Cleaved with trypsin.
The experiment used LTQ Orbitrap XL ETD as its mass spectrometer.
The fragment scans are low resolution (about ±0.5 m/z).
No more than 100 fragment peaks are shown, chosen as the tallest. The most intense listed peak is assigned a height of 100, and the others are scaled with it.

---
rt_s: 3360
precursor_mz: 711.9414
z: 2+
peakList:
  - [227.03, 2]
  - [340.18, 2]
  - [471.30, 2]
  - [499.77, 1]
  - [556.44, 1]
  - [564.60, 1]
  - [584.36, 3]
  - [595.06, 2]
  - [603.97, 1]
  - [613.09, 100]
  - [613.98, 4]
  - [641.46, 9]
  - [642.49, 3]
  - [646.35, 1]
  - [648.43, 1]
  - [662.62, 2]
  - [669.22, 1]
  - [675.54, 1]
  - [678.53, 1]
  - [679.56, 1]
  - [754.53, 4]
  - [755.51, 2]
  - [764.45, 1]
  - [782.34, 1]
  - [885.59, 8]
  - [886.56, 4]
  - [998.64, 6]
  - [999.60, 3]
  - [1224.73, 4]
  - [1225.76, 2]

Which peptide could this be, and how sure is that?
{"VVPEIMIPLVGKK": 0.99}

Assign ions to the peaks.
{"y11^2": 613.09, "y6": 641.46, "y6 isotope": 642.49, "y7": 754.53, "y7 isotope": 755.51, "b7-H2O": 764.45, "y8": 885.59, "y8 isotope": 886.56, "y9": 998.64, "y9 isotope": 999.60, "y11": 1224.73, "y11 isotope": 1225.76}

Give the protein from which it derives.
pyruvate, phosphate dikinase (TCDM_00696, V5BBD4), residues 724 to 736.

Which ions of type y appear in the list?
y6, y7, y8, y9 and y11.